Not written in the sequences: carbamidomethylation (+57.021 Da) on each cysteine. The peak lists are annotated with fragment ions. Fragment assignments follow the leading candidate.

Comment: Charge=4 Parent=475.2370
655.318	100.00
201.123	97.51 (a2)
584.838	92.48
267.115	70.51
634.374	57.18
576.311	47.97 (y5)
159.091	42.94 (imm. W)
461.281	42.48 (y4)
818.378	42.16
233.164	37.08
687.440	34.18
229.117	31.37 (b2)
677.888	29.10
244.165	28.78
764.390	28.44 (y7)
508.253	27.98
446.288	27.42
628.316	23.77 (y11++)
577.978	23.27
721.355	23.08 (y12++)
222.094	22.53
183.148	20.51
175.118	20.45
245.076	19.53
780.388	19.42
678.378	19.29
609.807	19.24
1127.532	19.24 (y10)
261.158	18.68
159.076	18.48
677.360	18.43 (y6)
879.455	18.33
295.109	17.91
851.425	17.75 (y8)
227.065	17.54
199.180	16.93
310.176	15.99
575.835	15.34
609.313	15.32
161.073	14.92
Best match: VEDLWKEFSSTDSARK - secure
Theoretical neutral mass: 1896.9218 Da
Mass error: -1.5 ppm
Bond coverage: 9 of 15

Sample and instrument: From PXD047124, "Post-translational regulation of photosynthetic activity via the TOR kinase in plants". The sample comes from Nicotiana benthamiana. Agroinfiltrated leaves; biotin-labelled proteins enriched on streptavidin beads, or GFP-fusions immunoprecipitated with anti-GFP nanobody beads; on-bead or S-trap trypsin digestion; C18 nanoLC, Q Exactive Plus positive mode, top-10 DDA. The sample: material: leaf. For digestion, trypsin was used. The peptide ions were fragmented by HCD.